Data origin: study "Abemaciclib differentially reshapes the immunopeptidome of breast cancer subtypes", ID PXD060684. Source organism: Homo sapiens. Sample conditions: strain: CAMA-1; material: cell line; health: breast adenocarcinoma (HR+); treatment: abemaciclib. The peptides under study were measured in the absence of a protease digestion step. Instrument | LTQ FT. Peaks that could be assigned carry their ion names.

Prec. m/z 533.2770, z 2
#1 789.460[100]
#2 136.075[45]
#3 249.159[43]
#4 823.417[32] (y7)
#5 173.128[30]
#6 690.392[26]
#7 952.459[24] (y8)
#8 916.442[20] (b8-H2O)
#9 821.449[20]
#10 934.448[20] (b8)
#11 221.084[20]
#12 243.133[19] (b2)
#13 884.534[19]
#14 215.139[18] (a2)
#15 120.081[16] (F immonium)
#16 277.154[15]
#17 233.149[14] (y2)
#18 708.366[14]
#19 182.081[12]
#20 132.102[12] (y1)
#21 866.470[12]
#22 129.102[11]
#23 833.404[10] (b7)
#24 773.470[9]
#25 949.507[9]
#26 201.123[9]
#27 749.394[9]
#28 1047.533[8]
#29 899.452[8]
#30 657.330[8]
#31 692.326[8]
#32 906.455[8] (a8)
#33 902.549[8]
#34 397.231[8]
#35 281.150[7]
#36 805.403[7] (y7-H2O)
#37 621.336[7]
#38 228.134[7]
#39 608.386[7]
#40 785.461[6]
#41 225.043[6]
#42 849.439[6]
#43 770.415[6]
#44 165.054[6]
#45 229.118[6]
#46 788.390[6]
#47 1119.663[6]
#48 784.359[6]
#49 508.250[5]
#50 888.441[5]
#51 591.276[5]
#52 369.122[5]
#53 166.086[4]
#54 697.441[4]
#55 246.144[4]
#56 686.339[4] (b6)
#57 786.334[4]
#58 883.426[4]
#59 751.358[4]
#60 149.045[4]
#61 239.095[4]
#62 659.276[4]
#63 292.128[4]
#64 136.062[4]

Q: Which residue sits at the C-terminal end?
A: Leucine or isoleucine, i.e. L/I.

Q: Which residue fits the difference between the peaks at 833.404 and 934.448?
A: Between the peaks lies a gap of 101.044, matching threonine (T), for which the residue mass is 101.048.

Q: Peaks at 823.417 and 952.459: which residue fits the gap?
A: With a residue mass of 129.043, glutamate (E) matches the gap of 129.042.

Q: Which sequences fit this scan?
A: IEKEGEFTL
Assignment confidence: fairly confident
Next best: ELSNFELTL (doubtful)
More than one peptide fits the precursor and some of the fragments.
Likely also present: YLVGRPVVY (2+, m/z 533.31): y1 182.081, b2 277.154, y2 281.150, y6 690.392, b7 785.461, y7 789.460, b8 884.534, y8 902.549